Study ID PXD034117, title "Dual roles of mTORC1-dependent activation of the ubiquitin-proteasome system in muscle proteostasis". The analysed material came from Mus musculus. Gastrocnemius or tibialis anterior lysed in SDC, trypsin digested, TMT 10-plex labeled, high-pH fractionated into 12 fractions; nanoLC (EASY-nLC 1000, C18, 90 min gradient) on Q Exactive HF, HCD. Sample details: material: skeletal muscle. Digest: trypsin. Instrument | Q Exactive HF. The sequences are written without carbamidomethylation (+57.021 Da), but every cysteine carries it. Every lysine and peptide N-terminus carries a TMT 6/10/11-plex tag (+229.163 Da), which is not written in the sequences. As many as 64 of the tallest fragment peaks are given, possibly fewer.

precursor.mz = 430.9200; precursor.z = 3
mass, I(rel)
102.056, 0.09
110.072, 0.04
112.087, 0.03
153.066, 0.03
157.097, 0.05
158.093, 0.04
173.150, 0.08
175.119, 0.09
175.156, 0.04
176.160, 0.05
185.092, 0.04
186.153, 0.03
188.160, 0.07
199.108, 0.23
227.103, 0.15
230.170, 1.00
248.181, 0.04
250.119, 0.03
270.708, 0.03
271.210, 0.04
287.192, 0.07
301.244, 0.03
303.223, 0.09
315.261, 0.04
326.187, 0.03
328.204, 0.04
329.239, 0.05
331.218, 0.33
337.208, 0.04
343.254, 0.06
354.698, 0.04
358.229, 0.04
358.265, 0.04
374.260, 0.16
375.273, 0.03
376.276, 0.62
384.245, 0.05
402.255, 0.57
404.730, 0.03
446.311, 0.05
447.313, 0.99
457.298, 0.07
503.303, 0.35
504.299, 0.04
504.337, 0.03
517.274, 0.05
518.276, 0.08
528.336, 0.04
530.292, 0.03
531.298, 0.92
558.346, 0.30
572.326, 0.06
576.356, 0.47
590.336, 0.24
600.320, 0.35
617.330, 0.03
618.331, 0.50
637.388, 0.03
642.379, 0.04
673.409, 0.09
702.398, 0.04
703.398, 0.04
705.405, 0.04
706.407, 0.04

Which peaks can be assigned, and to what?
y(1) +K 376.276
y(2) +A 447.313
y(3) +E 576.356
y(4) +P 673.409
y(4)^2+ 337.208
b(1) +T 331.218
b(2) +A 402.255
b(3) +E 531.298
b(4) +S 618.331
y(1)-18 358.265
y(3)-18 558.346
y(4)-18^2+ 328.204
b(2)-18 384.245
b(4)-18 600.320
a(1) 303.223
a(2) 374.260
a(3) 503.303
a(4) 590.336
internal-SP-28 157.097
internal-SP 185.092
internal-PE-28 199.108
internal-PE 227.103
immonium E 102.056
whole tag 230.170

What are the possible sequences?
TAESPEAK
Confidence: fairly confident

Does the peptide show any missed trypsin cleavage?
Count: 0.

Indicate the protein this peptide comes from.
Titin (Ttn, A2ASS6), residues 34620 to 34627.